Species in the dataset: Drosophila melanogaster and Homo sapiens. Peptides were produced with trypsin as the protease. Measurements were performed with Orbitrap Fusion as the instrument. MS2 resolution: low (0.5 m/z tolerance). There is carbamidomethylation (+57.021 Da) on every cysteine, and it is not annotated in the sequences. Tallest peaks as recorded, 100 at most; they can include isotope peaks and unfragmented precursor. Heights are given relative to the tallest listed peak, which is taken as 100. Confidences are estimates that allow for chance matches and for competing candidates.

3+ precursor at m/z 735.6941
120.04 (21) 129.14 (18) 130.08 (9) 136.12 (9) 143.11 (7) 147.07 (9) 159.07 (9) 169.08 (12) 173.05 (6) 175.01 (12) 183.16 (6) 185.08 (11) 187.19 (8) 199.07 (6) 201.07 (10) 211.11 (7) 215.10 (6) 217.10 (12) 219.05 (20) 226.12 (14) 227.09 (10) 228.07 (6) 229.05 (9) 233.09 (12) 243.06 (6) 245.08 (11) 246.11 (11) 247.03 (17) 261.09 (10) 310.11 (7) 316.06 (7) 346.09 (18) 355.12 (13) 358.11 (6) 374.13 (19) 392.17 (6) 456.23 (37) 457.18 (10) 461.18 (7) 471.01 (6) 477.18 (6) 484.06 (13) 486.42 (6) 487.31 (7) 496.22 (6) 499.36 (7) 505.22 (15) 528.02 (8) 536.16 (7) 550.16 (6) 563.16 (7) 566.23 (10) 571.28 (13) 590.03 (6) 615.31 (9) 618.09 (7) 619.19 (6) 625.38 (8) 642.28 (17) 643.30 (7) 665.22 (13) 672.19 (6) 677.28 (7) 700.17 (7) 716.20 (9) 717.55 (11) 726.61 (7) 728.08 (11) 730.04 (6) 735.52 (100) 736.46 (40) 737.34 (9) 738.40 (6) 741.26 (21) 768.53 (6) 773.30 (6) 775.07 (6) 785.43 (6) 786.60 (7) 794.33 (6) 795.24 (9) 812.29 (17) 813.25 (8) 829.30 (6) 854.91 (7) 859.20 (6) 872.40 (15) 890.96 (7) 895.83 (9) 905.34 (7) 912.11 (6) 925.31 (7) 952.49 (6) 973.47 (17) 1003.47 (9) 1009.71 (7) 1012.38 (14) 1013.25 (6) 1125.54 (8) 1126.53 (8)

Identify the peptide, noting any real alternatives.
LMEMIPQEEMTMVADPIVK
Reliability: 99%
Competing matches: -

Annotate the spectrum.
y(1) (147.07), a(2) (217.10), y(2)-NH3 or y(4) 2+ (229.05), b(2) (245.08), y(2) (246.11), a(3) (346.09), b(3) (374.13), y(4) (456.23), y(4) 13C (457.18), a(4) (477.18), y(9) 2+ (487.31), b(4) (505.22), y(5) (571.28), y(6) (642.28), y(6) 13C (643.30), y(7) (741.26), y(14) 2+ (794.33), y(8) (872.40), y(9) (973.47)

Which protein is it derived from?
AT21416p (Past1, Q8T8W3, Drosophila melanogaster), residues 396 to 414.

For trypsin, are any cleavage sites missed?
None present.

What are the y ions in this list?
y1, y2, y4, y5, y6, y7, y8, y9 and y14.